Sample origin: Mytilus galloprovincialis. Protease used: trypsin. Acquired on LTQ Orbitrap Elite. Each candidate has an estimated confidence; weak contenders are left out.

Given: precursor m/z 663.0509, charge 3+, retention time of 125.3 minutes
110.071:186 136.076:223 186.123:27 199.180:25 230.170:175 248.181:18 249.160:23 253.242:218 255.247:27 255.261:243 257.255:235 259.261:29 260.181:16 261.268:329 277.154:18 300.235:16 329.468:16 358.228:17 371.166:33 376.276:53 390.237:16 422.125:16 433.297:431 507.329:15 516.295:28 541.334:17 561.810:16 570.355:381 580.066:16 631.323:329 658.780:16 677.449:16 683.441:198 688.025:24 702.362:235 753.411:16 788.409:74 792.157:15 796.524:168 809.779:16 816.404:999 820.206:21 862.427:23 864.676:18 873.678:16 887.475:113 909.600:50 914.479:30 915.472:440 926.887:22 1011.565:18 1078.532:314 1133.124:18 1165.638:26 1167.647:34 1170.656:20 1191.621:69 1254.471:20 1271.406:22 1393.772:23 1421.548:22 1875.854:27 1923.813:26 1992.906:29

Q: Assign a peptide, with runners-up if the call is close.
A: [TMT6plex]-GAGTDANVYIILHGK[TMT6plex], secure

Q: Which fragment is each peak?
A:
* 110.07 = immonium H
* 136.08 = immonium Y
* 230.17 = cleaved tag
* 249.16 = int. YI-28
* 277.15 = int. YI
* 358.23 = b_2
* 376.28 = y_1
* 390.24 = int. YII
* 433.30 = y_2
* 516.30 = b_4
* 570.36 = y_3
* 631.32 = b_5
* 683.44 = y_4
* 702.36 = b_6
* 788.41 = a_7
* 796.52 = y_5
* 816.40 = b_7
* 887.48 = a_8
* 909.60 = y_6
* 915.47 = b_8
* 1078.53 = b_9
* 1191.62 = b_10

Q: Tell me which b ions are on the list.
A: b2, b4, b5, b6, b7, b8, b9 and b10.

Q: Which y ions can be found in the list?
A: y1, y2, y3, y4, y5 and y6.

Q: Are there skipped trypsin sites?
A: There are none.